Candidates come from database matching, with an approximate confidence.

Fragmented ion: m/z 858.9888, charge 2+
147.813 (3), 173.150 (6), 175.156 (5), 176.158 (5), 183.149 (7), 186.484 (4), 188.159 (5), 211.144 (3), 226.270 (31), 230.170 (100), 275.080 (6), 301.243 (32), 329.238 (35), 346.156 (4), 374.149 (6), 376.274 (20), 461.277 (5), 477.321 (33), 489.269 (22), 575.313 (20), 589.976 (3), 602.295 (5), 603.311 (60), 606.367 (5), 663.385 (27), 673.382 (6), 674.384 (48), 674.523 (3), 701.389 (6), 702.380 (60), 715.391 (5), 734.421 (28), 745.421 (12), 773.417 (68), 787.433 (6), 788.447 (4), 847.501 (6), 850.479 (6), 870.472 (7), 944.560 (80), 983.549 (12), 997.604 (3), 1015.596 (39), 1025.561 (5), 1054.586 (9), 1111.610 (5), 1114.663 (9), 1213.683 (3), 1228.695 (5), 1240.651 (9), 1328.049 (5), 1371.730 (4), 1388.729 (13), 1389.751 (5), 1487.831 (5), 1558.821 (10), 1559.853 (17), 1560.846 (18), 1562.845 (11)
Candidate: (+229.16)-VC(+57.02)NVAPIAGETK(+229.16) (prob. 0.99)
Modified residues: a TMT 6/10/11-plex tag on the N-terminus, carbamidomethylation on C2 and a TMT 6/10/11-plex tag on K12
Formula: C69[13C]8H131N17[15N]2O22S
Intensity explained: 81%
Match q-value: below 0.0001
Protein match: Nucleolar GTP-binding protein 2 (GNL2, Q13823)
Position in protein: 335-346
Protein's organism: Homo sapiens
Peaks accounted for: 230.17 -> tag ion; 944.56 -> y7; 773.42 -> b5; 603.31 -> b3; 702.38 -> b4; 674.38 -> a4; 1015.60 -> y8; 329.24 -> b1; 477.32 -> y2; 301.24 -> a1; 734.42 -> y5; 663.39 -> y4; 489.27 -> b2; 376.27 -> y1; 575.31 -> a3; 1388.73 -> y11; 745.42 -> a5; 983.55 -> b7; 1114.66 -> y9; 1240.65 -> b10; 1054.59 -> b8; 870.47 -> b6; 183.15 -> internal PI-CO; 850.48 -> p-NH3²⁺; 374.15 -> internal C(+57.02)NV; 275.08 -> internal C(+57.02)N; 847.50 -> y6; 461.28 -> a2; 1111.61 -> b9; 1228.70 -> y10; 606.37 -> y3; 211.14 -> internal PI

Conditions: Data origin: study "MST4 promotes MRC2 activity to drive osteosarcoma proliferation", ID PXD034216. Biological source: Homo sapiens. The sample: strain: SaOS-2; material: osteosarcoma cells; tmt mix: MST4 overexpression and empty vector control, three replicates each. Proteolysis was carried out with trypsin. Instrument: Orbitrap Fusion, HCD.